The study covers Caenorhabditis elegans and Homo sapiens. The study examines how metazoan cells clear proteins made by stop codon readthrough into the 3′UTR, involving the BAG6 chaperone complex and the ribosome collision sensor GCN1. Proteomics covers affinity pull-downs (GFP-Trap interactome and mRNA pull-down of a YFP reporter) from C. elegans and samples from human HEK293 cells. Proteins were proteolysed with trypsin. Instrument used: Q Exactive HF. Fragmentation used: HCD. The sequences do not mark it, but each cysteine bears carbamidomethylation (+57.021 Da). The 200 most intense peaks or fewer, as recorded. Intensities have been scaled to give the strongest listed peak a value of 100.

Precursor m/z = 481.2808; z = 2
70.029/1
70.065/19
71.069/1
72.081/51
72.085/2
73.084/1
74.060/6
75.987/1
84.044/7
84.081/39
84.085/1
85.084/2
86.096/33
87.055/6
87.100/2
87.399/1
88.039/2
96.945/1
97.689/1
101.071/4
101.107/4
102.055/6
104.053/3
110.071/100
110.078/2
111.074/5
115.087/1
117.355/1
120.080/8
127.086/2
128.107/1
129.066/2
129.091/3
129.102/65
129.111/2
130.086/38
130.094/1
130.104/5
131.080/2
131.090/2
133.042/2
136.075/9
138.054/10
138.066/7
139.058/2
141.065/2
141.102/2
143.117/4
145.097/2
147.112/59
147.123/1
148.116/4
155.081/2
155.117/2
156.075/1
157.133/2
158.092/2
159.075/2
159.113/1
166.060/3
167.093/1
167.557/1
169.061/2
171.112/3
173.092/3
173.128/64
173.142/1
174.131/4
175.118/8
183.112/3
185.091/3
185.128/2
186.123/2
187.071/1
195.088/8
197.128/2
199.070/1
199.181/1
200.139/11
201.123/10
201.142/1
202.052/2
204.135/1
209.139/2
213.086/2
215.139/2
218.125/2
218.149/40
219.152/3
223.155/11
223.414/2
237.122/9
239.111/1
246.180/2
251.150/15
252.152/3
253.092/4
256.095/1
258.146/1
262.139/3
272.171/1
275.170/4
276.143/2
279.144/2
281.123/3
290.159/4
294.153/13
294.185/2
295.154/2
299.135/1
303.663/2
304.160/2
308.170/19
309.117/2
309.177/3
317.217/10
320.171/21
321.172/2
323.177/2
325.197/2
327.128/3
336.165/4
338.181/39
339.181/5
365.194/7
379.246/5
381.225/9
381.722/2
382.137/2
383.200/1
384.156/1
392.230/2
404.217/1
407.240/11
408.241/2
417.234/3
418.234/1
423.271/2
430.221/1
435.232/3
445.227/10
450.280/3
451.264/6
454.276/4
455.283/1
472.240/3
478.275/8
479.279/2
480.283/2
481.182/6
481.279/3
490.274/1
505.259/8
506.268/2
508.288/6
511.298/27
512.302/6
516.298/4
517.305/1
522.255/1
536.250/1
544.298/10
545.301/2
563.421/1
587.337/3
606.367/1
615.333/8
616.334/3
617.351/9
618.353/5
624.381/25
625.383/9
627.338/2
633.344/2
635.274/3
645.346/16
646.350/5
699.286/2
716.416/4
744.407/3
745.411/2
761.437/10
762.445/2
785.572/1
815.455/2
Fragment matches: 147.112 (y1), 218.149 (y2), 317.217 (y3), 454.276 (y4), 511.298 (y5), 624.381 (y6), 761.437 (y7), 381.225 (y7²⁺), 201.123 (b2), 338.181 (b3), 451.264 (b4), 508.288 (b5), 645.346 (b6), 323.177 (b6²⁺), 744.407 (b7), 815.455 (b8), 129.102 (y1-H2O), 130.086 (y1-NH3), 200.139 (y2-H2O), 183.112 (b2-H2O), 320.171 (b3-H2O), 490.274 (b5-H2O), 627.338 (b6-H2O), 173.128 (a2), 423.271 (a4), 617.351 (a6), 716.416 (a7), 481.279 (precursor²⁺), 143.117 (int. LG-CO), 167.093 (int. GH-CO), 171.112 (int. LG), 195.088 (int. GH), 223.155 (int. LH-CO), 251.150 (int. LH), 294.153 (int. GHV), 308.170 (int. HLG), 365.194 (int. GHVA), 407.240 (int. LGHV), 445.227 (int. HLGH), 72.081 (immonium V), 84.081 (immonium K-NH3), 86.096 (immonium L/I), 101.107 (immonium K), 110.071 (immonium H), 73.084 (immonium V+i), 85.084 (immonium K-NH3+i), 87.100 (immonium L/I+i), 111.074 (immonium H+i), 148.116 (y1+i), 174.131 (a2+i), 201.142 (y2-H2O+i), 219.152 (y2+i), 252.152 (int. LH+i), 295.154 (int. GHV+i), 321.172 (b3-H2O+i), 339.181 (b3+i), 408.241 (int. LGHV+i), 455.283 (y4+i), 512.302 (y5+i), 618.353 (a6+i), 625.383 (y6+i), 646.350 (b6+i), 745.411 (b7+i), 762.445 (y7+i)
Plausible peptides:
#1 SLHLGHVAK (confidence 0.99)
Molecular formula: C43H72N14O11
Calculated monoisotopic mass: 960.5505 Da
Matched intensity: 72%
Bonds covered: 7 of 8
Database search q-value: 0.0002
Species: Homo sapiens
Precursor neutral mass: 960.547 Da
Residues the ladder does not order: S1-L2